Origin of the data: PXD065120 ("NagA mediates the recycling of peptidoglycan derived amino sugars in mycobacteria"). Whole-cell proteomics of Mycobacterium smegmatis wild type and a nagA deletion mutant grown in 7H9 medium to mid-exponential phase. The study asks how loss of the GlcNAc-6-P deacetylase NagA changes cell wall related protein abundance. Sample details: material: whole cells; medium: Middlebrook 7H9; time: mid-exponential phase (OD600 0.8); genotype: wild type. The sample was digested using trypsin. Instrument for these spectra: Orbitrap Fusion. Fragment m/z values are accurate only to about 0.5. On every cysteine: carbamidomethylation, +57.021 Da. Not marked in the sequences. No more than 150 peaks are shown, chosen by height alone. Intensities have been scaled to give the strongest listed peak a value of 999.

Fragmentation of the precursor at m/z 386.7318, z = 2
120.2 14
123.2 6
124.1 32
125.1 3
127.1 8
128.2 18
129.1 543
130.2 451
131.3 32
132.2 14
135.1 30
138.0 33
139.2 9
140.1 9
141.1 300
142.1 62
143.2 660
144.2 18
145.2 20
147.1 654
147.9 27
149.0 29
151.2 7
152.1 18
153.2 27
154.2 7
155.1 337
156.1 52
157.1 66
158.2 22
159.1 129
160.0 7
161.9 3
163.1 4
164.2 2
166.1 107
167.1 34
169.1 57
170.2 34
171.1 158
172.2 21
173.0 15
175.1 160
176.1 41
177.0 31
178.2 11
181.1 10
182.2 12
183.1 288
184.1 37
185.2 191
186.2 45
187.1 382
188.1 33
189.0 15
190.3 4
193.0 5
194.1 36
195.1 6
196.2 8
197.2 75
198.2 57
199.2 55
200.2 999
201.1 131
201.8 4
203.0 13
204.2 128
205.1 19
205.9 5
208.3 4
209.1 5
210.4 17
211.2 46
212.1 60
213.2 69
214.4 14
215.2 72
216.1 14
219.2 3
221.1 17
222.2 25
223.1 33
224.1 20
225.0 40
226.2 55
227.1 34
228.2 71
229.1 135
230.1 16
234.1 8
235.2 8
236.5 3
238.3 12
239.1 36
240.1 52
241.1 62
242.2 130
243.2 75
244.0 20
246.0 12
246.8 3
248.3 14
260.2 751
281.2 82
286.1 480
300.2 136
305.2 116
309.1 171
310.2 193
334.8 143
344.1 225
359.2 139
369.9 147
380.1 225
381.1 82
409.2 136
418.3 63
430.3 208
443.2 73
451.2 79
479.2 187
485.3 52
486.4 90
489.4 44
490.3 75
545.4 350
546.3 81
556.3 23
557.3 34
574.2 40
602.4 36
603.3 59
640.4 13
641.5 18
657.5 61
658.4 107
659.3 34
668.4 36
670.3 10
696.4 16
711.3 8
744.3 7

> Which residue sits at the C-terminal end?
Lysine (K)

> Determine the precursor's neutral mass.
The value is 771.449 Da, the product of (m/z − 1.00728) and 2.

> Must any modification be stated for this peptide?
Negative.

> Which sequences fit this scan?
NIDAVLK
Assignment confidence: 0.98
Alternative assignments: none close

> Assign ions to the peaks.
y1-H2O at 129.1; y1 at 147.1; a2 at 200.2; b2-NH3 at 211.2; y2-H2O at 242.2; y2 at 260.2; y3 at 359.2; y4 at 430.3; y5 at 545.4; y5 13C at 546.3; y6 at 658.4; y6 13C at 659.3

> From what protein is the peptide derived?
2-keto-4-pentenoate hydratase (MSMEG_5940, A0R4S8), residues 181 to 187.

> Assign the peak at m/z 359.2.
The m/z 359.2 peak is y3, meaning the last 3 residues (VLK), charge 1+.

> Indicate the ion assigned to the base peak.
The ion a2 accounts for m/z 200.2: the first 2 residues (NI), charge 1+, minus CO.

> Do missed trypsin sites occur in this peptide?
Zero missed sites.